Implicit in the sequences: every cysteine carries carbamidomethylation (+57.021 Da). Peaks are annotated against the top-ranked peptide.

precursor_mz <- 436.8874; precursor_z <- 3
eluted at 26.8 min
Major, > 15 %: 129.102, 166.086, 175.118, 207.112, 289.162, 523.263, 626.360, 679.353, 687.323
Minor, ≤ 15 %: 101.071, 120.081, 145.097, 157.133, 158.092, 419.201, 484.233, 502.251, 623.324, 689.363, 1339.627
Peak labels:
m/z 175.12: y(1)+
m/z 289.16: y(3)+
m/z 523.26: y(5)+
m/z 679.35: y(7)+
m/z 502.25: b(4)+
m/z 687.32: b(6)+
m/z 158.09: y(1)-NH3+
m/z 419.20: y(4)-NH3+
m/z 484.23: b(4)-H2O+
m/z 623.32: b(6)-CH4SO+
m/z 101.07: immonium Q
m/z 120.08: immonium F
Peptide candidates:
  M[Oxidation]RPTQGVSFGGR [confident, 99%]
Modifications: oxidation on M1
Calculated mass: 1307.6405 Da
Mass error: -0.1 ppm
Bonds covered: 6 of 11
Precursor neutral mass: 1307.640 Da

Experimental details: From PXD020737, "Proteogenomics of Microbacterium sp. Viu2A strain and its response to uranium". This sample is of Microbacterium sp. origin. Sample details: strain: Viu2A. Protein digestion was performed with trypsin. Instrument used: Q Exactive HF.